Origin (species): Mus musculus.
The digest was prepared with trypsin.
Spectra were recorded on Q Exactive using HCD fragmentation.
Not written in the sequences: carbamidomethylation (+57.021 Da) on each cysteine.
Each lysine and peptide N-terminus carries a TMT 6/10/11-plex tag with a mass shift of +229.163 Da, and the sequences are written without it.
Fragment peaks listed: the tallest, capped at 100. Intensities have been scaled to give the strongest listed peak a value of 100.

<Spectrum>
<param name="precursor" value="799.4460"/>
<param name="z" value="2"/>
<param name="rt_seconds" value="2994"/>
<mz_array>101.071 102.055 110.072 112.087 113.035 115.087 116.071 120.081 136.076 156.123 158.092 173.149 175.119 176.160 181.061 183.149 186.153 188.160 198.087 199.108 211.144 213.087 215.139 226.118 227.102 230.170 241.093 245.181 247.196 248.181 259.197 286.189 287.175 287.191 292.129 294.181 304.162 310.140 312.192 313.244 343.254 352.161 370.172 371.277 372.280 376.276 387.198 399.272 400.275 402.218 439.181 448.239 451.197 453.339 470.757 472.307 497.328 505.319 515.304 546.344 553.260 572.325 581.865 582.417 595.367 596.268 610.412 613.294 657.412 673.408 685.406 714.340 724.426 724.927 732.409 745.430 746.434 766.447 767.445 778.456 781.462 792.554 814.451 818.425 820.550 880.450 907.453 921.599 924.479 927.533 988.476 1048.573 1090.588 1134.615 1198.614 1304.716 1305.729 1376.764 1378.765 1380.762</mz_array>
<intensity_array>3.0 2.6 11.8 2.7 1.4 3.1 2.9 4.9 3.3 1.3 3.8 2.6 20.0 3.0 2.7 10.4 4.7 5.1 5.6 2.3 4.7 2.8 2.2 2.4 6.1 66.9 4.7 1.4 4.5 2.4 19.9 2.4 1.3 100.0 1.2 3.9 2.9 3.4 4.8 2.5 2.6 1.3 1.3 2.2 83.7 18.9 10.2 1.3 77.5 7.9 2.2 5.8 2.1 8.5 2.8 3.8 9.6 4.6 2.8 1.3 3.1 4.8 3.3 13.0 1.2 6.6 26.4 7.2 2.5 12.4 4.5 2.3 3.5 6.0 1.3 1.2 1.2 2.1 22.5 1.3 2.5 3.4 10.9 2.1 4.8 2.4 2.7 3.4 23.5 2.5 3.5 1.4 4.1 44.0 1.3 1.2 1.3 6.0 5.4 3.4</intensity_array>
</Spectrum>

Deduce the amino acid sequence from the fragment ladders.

The precursor's neutral mass is 1596.877 Da, given m/z 799.4460 and charge 2+.

Take water plus a proton (19.018) as the start and read the y series from the C-terminus:
y1 175.119: +156.101 = R
y2 304.162: +129.043 = E
y3 451.197: +147.035 = M(+15.99)
y ion 988.476: +537.279 = unidentified residues
y ion 1198.614: +210.138 = a gap that may be L/I + P (this step gives no order)
Gap between the last y ion and the whole peptide (MH+): 399.27 = a gap that may be A + V, or G + L/I, after taking off the terminal +229.16 (this step gives no order)

b series | from N-terminus | start H+ (1.007):
b1 287.191: +286.184 = G with the terminal +229.16
b2 400.275: +113.084 = L/I
b3 497.328: +97.053 = P
b4 610.412: +113.084 = L/I
b6 820.550: +210.138 = a gap that may be L/I + P (this step gives no order)
b7 921.599: +101.049 = T

Given the precursor mass, the b ion at 921.599 and the y ion at 451.197 break bonds that are 226.10 apart: a gap that may be E + P (this step gives no order)

Combined: GLPL[210.138 Da]T[226.10 Da]M[Oxidation]ER. These steps give only the mass of each gap. Any L could be I.

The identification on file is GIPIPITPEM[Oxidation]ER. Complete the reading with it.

210.138 = PI (calculated 210.137)
226.10 = PE (calculated 226.095)
Peptide mass: 1596.875 Da (calculated).

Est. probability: 99%
Peak assignments: y1 (175.12), y2 (304.16), y3 (451.20), y8 (988.48), y10 (1198.61), b1 (287.19), b2 (400.28), b3 (497.33), b4 (610.41), b6 (820.55), b7 (921.60), y1-NH3 (158.09), y3-CH4SO (387.20), y5-CH4SO (613.29), y6-CH4SO (714.34), y8-CH4SO (924.48), y10-CH4SO (1134.62), a1 (259.20), a2 (372.28), a4 (582.42), a6 (792.55), precursor-CH4SO++ (767.45), internal IP-CO (183.15), internal TP (199.11), internal IP (211.14), internal IT (215.14), internal PE (227.10), internal PIT-H2O (294.18), internal PIT (312.19), Imm-E (102.06), Imm-R-NH3 (112.09), intact tag (230.17)